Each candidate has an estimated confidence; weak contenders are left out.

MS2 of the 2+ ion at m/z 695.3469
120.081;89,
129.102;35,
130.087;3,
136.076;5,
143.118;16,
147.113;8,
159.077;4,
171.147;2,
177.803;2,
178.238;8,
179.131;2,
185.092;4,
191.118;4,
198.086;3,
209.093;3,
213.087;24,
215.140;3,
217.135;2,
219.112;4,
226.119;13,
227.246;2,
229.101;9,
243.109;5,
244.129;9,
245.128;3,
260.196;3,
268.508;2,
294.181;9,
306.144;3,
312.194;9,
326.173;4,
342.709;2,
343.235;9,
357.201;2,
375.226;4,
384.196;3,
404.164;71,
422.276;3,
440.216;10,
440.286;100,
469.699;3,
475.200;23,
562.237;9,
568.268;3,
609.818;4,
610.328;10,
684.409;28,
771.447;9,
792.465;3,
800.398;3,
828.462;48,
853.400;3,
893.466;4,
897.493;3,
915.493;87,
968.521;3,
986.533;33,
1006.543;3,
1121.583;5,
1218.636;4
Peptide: C(+39.99)IFASGSPFPPVK (moderate)
Neutral mass: 1388.679 Da
Fragment annotation:
  147.113 y1
  343.235 y3
  440.286 y4
  684.409 y6
  342.709 y6++
  771.447 y7
  828.462 y8
  915.493 y9
  986.533 y10
  404.164 b3
  475.200 b4
  562.237 b5
  129.102 y1-H2O
  130.087 y1-NH3
  422.276 y4-H2O
  897.493 y9-H2O
  968.521 y10-H2O
  229.101 a2
  159.077 AS internal
  185.092 SP internal
  191.118 FA-CO internal
  217.135 PF-CO internal
  219.112 FA internal
  245.128 PF internal
  294.181 PPV internal
  306.144 FAS internal
  120.081 imm. F

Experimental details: The study covers Spodoptera frugiperda and Trichoplusia ni. The sample: strain: High Five; material: cells; extract: tryptic peptides, high pH reversed-phase prefractionated; method: MaxQuant Andromeda peak list, HCD FTMS. The protease used was trypsin. Where isotope peaks gave a fragment's charge, it was converted to its singly charged m/z.